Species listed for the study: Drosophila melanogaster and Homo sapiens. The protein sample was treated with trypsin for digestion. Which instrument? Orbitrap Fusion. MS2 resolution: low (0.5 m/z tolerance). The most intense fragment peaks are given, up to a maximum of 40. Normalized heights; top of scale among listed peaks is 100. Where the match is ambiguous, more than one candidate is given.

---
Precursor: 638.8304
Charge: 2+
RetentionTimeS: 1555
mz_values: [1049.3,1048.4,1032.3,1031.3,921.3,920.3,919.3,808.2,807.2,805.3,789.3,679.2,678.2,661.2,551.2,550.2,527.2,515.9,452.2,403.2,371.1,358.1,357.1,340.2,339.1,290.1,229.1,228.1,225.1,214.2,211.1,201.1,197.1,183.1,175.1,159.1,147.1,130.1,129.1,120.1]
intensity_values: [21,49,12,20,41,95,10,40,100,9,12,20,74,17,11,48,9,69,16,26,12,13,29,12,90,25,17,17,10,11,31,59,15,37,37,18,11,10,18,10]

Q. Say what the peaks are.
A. {"175.1": "y_1 +R", "290.1": "y_2 +D", "403.2": "y_3 +L", "550.2": "y_4 +F", "678.2": "y_5 +Q", "807.2": "y_6 +E", "920.3": "y_7 +L", "1048.4": "y_8 +Q", "229.1": "b_2 +EV", "357.1": "b_3 +Q", "661.2": "y_5-NH3", "789.3": "y_6-H2O", "211.1": "b_2-H2O", "339.1": "b_3-H2O", "452.2": "b_4-H2O", "201.1": "a_2", "120.1": "immonium F", "551.2": "y_4 M+1", "679.2": "y_5 M+1", "808.2": "y_6 M+1", "921.3": "y_7 M+1", "1049.3": "y_8 M+1"}

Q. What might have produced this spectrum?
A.
#1 EVQLEQFLDR, probability 0.99

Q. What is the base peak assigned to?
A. The peak at m/z 807.2 belongs to y_6, i.e. the last 6 residues (EQFLDR), charge 1+.